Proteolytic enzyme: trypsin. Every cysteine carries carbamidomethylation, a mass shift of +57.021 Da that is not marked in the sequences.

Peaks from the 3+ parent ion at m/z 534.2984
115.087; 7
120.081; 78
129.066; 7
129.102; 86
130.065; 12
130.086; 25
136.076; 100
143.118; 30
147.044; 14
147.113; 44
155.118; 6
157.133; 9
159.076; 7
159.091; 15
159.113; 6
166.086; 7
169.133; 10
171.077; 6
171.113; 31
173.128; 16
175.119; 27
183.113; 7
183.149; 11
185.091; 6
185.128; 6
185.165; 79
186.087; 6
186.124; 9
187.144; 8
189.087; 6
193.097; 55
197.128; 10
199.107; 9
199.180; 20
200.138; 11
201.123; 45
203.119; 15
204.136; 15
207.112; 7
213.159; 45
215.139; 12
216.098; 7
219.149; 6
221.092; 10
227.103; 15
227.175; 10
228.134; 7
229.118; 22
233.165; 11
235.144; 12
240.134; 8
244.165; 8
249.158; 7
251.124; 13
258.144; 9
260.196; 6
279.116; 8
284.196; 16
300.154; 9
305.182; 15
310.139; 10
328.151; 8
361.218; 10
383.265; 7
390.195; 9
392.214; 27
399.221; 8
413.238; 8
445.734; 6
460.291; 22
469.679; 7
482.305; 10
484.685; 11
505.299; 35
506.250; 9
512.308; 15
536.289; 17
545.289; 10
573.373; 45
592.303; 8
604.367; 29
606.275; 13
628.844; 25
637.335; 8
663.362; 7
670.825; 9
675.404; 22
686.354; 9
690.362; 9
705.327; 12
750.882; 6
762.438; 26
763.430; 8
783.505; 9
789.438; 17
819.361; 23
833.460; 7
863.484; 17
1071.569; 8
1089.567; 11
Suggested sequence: IVAVEPETSAVLSTGK
Confidence in the match: 99%
Mods: none
Chemical formula: C70H121N17O25
Calculated mass: 1599.8720 Da
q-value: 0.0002
Annotated peaks:
y1 147.113
y2 204.136
y3 305.182
y4 392.214
y5 505.299
y6 604.367
y7 675.404
y8 762.438
y9 863.484
y11 2+ 545.289
b2 213.159
b3 284.196
b4 383.265
b5 512.308
y1-H2O 129.102
y1-NH3 130.086
y2-H2O 186.124
y11-H2O 1071.569
y11-H2O 2+ 536.289
y14-NH3 2+ 686.354
a2 185.165
internal SAV-H2O 240.134
internal SAV 258.144
internal AVE 300.154
internal PET-H2O 310.139
internal PET 328.151
internal VAVE 399.221